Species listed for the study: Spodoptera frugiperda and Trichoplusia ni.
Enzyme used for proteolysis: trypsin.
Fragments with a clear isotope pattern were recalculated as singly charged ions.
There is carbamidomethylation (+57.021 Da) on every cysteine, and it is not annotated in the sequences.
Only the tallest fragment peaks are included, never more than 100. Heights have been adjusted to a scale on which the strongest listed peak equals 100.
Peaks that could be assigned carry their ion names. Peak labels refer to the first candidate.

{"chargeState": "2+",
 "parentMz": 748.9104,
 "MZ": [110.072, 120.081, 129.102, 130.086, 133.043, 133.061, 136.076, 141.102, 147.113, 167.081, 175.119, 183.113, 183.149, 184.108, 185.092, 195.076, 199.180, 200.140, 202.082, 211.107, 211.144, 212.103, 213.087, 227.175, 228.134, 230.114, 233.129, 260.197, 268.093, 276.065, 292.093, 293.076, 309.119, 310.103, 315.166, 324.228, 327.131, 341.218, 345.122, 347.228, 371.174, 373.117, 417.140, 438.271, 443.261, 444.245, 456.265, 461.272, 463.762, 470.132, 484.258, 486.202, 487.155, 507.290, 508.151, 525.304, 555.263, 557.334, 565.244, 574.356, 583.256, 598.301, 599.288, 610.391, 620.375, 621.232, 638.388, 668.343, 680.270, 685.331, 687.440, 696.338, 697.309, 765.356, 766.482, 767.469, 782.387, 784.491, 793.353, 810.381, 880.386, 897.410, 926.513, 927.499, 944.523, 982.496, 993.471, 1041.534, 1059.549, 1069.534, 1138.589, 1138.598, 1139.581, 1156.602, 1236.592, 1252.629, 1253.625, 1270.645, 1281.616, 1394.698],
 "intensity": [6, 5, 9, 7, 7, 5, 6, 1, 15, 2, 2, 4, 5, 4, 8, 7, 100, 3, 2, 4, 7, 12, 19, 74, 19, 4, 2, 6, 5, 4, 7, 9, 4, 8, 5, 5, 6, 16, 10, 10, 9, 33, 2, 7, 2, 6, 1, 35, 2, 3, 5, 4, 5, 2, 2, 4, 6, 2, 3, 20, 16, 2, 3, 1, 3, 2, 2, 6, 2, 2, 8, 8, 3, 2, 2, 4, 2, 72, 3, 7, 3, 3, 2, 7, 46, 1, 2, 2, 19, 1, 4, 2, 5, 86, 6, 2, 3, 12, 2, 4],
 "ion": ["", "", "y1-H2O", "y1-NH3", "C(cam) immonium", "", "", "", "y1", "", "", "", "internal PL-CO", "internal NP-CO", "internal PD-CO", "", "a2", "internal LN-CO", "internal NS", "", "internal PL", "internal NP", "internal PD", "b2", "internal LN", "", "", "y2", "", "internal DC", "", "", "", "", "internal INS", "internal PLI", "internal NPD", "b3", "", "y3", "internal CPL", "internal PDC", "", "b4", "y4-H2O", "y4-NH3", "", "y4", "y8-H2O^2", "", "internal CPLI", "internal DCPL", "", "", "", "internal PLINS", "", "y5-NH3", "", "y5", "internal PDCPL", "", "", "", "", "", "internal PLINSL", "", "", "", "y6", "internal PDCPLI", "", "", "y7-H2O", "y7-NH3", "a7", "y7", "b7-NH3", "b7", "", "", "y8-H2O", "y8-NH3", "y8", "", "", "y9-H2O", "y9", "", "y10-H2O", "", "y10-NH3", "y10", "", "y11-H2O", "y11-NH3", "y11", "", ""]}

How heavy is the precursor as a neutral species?
The calculation (m/z − 1.00728) × 2 returns 1495.806 Da.

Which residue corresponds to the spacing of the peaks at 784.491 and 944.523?
The spacing of 160.032 matches cysteine (C) with carbamidomethylation, whose residue mass is 160.031.

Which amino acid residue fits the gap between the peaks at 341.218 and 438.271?
It works out to 97.053, which fits proline (P) (residue mass 97.053).

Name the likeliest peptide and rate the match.
ILNPDCPLINSLK [99%]

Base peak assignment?
The peak at m/z 199.180 is assigned to a2, which represents the first 2 residues (IL), charge 1+, minus CO.

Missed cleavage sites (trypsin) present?
No missed sites.